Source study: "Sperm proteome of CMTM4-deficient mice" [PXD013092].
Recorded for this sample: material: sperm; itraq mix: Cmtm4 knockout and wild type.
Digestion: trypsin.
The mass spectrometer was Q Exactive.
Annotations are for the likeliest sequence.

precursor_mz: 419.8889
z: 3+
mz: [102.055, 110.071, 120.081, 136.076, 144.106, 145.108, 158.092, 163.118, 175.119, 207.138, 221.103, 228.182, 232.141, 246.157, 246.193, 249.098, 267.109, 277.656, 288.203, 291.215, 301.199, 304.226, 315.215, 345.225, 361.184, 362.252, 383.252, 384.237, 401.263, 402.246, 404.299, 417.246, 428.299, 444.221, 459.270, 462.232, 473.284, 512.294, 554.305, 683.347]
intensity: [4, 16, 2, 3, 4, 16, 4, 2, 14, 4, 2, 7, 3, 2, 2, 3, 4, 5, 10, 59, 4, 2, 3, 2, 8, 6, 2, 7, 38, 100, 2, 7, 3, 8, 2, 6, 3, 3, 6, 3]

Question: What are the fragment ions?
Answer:
- 175.119: y1 +R
- 288.203: y2 +L
- 417.246: y3 +E
- 554.305: y4 +H
- 277.656: y4 2+
- 683.347: y5 +E
- 246.157: b1 +[iTRAQ4plex]-T
- 361.184: b2 +D
- 462.232: b3 +T
- 158.092: y1-NH3
- 444.221: b3-H2O
- 102.055: imm E
- 110.071: imm H
- 145.108: whole tag

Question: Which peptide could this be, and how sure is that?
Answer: [iTRAQ4plex]-TDTLEHELR (prob. 0.99)

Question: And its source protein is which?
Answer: Tax1-binding protein 1 homolog (Tax1bp1, Q3UKC1), residues 424 to 432.

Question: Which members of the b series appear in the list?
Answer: b1, b2 and b3.

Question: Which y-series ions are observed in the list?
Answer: y1, y2, y3, y4 and y5.

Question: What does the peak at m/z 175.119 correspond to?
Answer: The ion y1 gives the peak at m/z 175.119; it corresponds to the last residue (R), charge 1+.